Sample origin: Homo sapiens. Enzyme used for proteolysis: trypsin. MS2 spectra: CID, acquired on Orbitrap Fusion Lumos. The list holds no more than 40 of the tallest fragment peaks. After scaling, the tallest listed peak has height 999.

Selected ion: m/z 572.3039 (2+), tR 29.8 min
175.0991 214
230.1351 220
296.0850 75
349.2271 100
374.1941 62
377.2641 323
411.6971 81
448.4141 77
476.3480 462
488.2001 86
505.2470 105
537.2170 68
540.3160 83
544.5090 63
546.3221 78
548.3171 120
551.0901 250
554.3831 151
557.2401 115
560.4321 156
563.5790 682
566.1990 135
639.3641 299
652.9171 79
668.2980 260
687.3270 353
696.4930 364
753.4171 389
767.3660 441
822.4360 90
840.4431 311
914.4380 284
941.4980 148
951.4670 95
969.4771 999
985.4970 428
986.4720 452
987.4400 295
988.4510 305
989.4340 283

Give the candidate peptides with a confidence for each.
(tmt)-FVYNSER
Posterior probability: 0.99

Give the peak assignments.
969.48 is b(6), 767.37 is y(6), 753.42 is b(4), 840.44 is b(5), 639.36 is b(3), 668.30 is y(5), 941.50 is a(6), 505.25 is y(4), 951.47 is b(6)-H2O, 822.44 is b(5)-H2O, 488.20 is y(4)-NH3